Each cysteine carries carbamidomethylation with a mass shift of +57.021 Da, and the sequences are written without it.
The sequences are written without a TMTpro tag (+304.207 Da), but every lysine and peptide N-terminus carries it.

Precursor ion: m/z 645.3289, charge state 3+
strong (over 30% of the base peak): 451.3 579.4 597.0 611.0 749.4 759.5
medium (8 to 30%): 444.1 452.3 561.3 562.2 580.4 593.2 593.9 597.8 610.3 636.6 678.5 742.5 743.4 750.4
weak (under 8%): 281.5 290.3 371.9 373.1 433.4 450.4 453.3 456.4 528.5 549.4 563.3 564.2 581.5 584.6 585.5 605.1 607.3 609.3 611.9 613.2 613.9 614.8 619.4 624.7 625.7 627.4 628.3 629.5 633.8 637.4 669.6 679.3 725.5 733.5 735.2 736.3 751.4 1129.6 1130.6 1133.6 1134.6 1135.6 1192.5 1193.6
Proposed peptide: QMGQPCDAYQK (99%)
Modified residues: only the fixed ones; Chemical formula: C70[13C]14H134N18[15N]4O25S2; Calculated mass: 1932.9683 Da; Mass error: -1.8 ppm; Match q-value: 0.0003; Source protein: Desmoplakin (DSP, P15924); Precursor neutral mass: 1932.965 Da
Labelled peaks: 451.3: y1+, 452.3: y1+ M+1, 561.3: b7++ or y2-H2O+, 564.2: b2+, 579.4: y2+, 580.4: y2+ M+1, 593.2: y7++, 597.0: b8++, 678.5: b9++, 725.5: y3-NH3+, 742.5: y3+, 743.4: y3+ M+1, 749.4: b4+, 750.4: b4+ M+1, 1192.5: b8+, 1193.6: b8+ M+1

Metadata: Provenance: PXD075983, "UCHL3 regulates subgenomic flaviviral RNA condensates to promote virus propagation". The sample analysed here came from Homo sapiens. Sample details: strain: HEK293; material: streptavidin pulldown of cell lysate; extract: biotinylated proteins (BASU proximity labelling, streptavidin enrichment); mixed conditions: ZIKV sfRNA-BoxB or control RNA motif, Zika virus or mock infection. The peptides come from proteins digested with trypsin. Spectra were acquired by CID fragmentation; the instrument was Q Exactive HF. MS2 resolution: low (0.5 m/z tolerance).